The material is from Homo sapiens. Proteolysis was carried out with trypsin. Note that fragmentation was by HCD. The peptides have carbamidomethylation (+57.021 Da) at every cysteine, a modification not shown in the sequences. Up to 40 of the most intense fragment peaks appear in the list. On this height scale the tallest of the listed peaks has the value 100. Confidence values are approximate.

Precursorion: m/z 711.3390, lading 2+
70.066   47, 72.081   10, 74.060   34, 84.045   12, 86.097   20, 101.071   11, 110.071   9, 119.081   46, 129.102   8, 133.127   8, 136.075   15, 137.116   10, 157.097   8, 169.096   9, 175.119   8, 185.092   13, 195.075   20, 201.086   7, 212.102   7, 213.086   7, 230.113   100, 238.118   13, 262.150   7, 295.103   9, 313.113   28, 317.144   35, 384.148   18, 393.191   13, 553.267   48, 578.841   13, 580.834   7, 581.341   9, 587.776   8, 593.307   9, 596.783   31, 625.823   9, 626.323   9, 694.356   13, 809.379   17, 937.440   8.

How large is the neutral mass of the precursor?
With 1.00728 as the proton mass, (m/z − 1.00728) × 2 = 1420.663 Da.

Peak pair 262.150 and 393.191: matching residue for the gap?
The residue matching the gap of 131.041 is methionine (M), residue mass 131.040.

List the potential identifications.
TQSPAQDTSIMSR
Est. probability: 99%

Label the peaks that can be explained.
[(175.119, "y1 +R"), (262.150, "y2 +S"), (393.191, "y3 +M"), (593.307, "y5 +SI"), (694.356, "y6 +T"), (809.379, "y7 +D"), (937.440, "y8 +Q"), (553.267, "y10++ +PA"), (596.783, "y11++ +S"), (230.113, "b2 +TQ"), (317.144, "b3 +S"), (587.776, "y11-H2O++"), (212.102, "b2-H2O"), (213.086, "b2-NH3"), (74.060, "a1"), (157.097, "internal SP-CO"), (169.096, "internal PA"), (185.092, "internal SP"), (70.066, "imm. P"), (84.045, "imm. Q-NH3"), (86.097, "imm. L/I"), (101.071, "imm. Q")]

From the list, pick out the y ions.
y1, y2, y3, y5, y6, y7, y8, y10 and y11.

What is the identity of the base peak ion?
That's b2 at m/z 230.113, in other words the first 2 residues (TQ), charge 1+.

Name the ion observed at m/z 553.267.
m/z 553.267, ion y10++, the last 10 residues (PAQDTSIMSR), charge 2+.

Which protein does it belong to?
Homeobox protein TGIF2LX (TGIF2LX, Q8IUE1), residues 23 to 35; number of other genes with the same peptide: 1.